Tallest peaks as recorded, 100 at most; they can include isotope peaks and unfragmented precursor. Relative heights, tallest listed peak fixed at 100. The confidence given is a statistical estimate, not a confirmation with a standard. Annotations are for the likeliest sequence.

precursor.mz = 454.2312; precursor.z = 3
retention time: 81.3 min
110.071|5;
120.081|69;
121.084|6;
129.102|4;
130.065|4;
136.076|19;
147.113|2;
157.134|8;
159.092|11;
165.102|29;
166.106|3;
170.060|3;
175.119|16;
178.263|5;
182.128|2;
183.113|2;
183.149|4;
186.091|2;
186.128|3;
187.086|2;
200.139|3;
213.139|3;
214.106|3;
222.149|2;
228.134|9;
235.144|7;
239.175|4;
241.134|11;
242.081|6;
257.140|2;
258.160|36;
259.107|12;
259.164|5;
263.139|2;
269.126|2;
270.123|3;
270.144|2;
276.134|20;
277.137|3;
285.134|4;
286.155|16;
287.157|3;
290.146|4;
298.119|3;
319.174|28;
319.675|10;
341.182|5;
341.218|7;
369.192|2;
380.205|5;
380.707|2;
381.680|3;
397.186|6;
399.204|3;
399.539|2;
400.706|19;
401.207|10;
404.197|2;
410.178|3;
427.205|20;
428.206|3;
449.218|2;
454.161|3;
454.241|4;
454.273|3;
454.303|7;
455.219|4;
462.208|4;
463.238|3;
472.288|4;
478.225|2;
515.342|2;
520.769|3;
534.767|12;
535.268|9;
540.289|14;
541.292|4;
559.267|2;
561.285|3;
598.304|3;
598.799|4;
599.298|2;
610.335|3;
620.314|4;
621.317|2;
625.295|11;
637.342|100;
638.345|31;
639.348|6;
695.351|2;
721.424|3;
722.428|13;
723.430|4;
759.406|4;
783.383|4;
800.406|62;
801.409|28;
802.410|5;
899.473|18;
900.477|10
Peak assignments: 110.07: imm H; 120.08: imm F; 121.08: imm F 13C; 136.08: imm Y; 159.09: imm W; 175.12: y1; 214.11: y3^2; 235.14: internal VY-28; 258.16: internal WV-28; 259.11: b2-17; 259.16: internal WV-28 13C; 263.14: internal VY; 276.13: b2; 277.14: b2 13C; 286.16: internal WV; 287.16: internal WV 13C; 290.15: y2; 319.17: y5^2; 319.68: y5^2 13C; 400.71: y6^2; 401.21: y6^2 13C; 410.18: y3-17; 427.21: y3; 428.21: y3 13C; 449.22: internal WVY; 462.21: b3; 534.77: y8-17^2; 535.27: y8-17^2 13C; 540.29: y4; 541.29: y4 13C; 561.29: b4; 598.30: y9-18^2; 598.80: y9-17^2; 599.30: y9-17^2 13C; 620.31: y5-17; 621.32: y5-17 13C; 637.34: y5; 638.35: y5 13C; 639.35: y5 13C2; 783.38: y6-17; 800.41: y6; 801.41: y6 13C; 802.41: y6 13C2; 899.47: y7; 900.48: y7 13C
First choice: FQWVYPLHDR
Confidence: very high
Formula: C66H89N17O15
Intensity explained: 73%
Bond coverage: 8 of 9
Precursor neutral mass: 1359.672 Da

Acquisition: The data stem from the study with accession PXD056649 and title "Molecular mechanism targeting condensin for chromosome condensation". The origin of the sample is Saccharomyces cerevisiae. Sample details: material: recombinant full-length Sgo1 with condensin holo-complex; treatment: BS3 crosslinking; extract: gel band, GluC then trypsin digest. The proteins were cleaved with trypsin. MS/MS acquired on Orbitrap Fusion Lumos.